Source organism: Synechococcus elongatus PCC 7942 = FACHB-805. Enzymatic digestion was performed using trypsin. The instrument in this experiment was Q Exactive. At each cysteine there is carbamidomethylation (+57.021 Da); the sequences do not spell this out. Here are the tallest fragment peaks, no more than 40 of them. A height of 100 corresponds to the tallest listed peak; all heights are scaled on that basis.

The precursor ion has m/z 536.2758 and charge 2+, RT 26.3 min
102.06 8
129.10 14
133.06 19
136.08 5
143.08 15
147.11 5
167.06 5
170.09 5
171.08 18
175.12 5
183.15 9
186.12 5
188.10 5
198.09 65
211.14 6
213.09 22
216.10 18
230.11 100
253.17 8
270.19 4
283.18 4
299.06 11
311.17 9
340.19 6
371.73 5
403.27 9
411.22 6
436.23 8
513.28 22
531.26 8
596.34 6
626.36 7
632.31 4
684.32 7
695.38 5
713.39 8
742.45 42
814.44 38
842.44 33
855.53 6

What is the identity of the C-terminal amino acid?
Asparagine, written N.

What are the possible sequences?
1. IRQDLSEPN | confident

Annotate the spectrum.
102.06 imm E, 133.06 y1+, 213.09 y2-NH3+, 230.11 y2+, 253.17 b2-NH3+, 270.19 b2+, 513.28 b4+, 626.36 b5+, 695.38 b6-H2O+, 713.39 b6+, 814.44 a7+, 842.44 b7+

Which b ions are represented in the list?
b2, b4, b5, b6 and b7.

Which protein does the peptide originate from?
Aspartate-semialdehyde dehydrogenase (asd, Q31M41), residues 307 to 315.